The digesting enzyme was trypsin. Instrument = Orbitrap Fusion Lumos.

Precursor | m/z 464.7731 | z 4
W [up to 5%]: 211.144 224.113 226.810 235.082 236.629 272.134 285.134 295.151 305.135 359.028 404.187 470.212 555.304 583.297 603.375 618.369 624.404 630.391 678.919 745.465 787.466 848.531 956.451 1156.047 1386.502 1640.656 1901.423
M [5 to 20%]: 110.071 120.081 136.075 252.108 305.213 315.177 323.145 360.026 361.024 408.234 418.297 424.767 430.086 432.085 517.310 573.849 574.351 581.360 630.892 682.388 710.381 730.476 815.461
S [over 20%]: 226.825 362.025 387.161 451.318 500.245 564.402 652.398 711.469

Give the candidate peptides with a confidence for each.
RDDIPLLANHFLK(tmtpro) - very high

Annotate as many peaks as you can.
- 387.16: b3
- 500.25: b4
- 564.40: y2
- 451.32: y1
- 711.47: y3
- 110.07: imm H
- 710.38: b6
- 574.35: y7^2+ iso1
- 424.77: y4^2+
- 682.39: a6
- 573.85: y7^2+
- 323.15: internal-ANH
- 517.31: y6^2+
- 305.21: intact tag
- 120.08: imm F
- 252.11: internal-NH
- 630.89: y8^2+ iso1
- 272.13: b2
- 630.39: y8^2+
- 848.53: y4
- 470.21: internal-ANHF
- 224.11: internal-NH-28
- 211.14: internal-IP
- 285.13: internal-HF
- 678.92: y9^2+

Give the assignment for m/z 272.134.
The peak at m/z 272.134 belongs to b2, i.e. the first 2 residues (RD), charge 1+.

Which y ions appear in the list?
y1, y2, y3, y4, y6, y7, y8 and y9.